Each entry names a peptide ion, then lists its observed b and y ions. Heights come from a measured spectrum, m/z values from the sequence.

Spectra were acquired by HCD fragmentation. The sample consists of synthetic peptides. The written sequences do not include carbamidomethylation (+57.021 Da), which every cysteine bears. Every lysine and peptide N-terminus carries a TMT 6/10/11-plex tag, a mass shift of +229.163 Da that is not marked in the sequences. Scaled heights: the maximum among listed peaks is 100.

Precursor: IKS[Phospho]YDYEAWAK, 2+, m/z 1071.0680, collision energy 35
343.254 [24%] "b1"
376.276 [100%] "y1"
447.313 [65%] "y2"
633.392 [33%] "y3"
700.512 [35%] "b2"
704.429 [33%] "y4"
996.535 [55%] "y6"
1030.574 [8%] "b4"
1145.601 [9%] "b5"
1274.625 [12%] "y8"
1437.707 [8%] "b7"

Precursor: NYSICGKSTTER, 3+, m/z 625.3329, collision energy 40
175.119 [100%] "y1"
304.162 [5%] "y2"
344.213 [29%] "b1"
504.288 [11%] "y7++"
507.276 [25%] "b2"
584.303 [9%] "y8++"
594.308 [56%] "b3"
640.845 [9%] "y9++"
641.355 [17%] "b7++"
684.361 [19%] "y10++"
684.871 [17%] "b8++"
707.393 [16%] "b4"
735.395 [10%] "b9++"
765.893 [18%] "y11++"
850.440 [21%] "b11++"
867.423 [9%] "b5"
924.445 [6%] "b6"
1007.568 [9%] "y7"
1167.599 [14%] "y8"

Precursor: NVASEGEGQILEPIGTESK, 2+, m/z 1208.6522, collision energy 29
344.213 [12%] "b1"
376.276 [9%] "y1"
443.282 [17%] "b2"
463.308 [16%] "y2"
514.319 [19%] "b3"
592.350 [7%] "y3"
601.351 [10%] "b4"
693.398 [5%] "y4"
730.393 [20%] "b5"
750.419 [28%] "y5"
787.415 [6%] "b6"
863.504 [3%] "y6"
916.457 [22%] "b7"
960.556 [100%] "y7"
973.479 [7%] "b8"
1089.599 [24%] "y8"
1101.537 [26%] "b9"
1202.683 [22%] "y9"
1214.621 [24%] "b10"
1315.767 [12%] "y10"
1327.706 [23%] "b11"
1443.826 [3%] "y11"
1456.748 [53%] "b12"
1500.847 [13%] "y12"
1553.801 [2%] "b13"
1629.890 [2%] "y13"
1666.885 [7%] "b14"
1686.911 [9%] "y14"
1723.906 [2%] "b15"
1815.954 [3%] "y15"
1824.954 [1%] "b16"
1902.986 [5%] "y16"
1953.997 [2%] "b17"
1974.023 [4%] "y17"

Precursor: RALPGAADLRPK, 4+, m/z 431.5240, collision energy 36
193.639 [6%] "b1++"
229.158 [4%] "b2++"
237.168 [6%] "y2++"
285.700 [4%] "b3++"
315.218 [2%] "y3++"
334.226 [2%] "b4++"
362.737 [5%] "b5++"
371.760 [100%] "y4++"
376.276 [10%] "y1"
386.271 [3%] "b1"
398.256 [11%] "b6++"
417.589 [3%] "b10+++"
433.774 [8%] "b7++"
457.308 [2%] "b2"
464.793 [1%] "y6++"
473.328 [39%] "y2"
491.288 [82%] "b8++"
500.311 [2%] "y7++"
528.822 [12%] "y8++"
547.830 [1%] "b9++"
570.393 [4%] "b3"
577.348 [14%] "y9++"
724.467 [2%] "b5"
795.504 [3%] "b6"
981.568 [2%] "b8"

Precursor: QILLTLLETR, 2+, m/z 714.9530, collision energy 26
175.119 [17%] "y1"
276.167 [100%] "y2"
358.229 [32%] "b1"
405.209 [5%] "y3"
471.313 [25%] "b2"
518.293 [5%] "y4"
584.397 [16%] "b3"
631.377 [5%] "y5"
697.481 [18%] "b4"
732.425 [9%] "y6"
798.529 [12%] "b5"
845.509 [15%] "y7"
911.613 [13%] "b6"
958.593 [23%] "y8"
1024.697 [18%] "b7"
1071.677 [30%] "y9"
1153.739 [66%] "b8"
1254.787 [8%] "b9"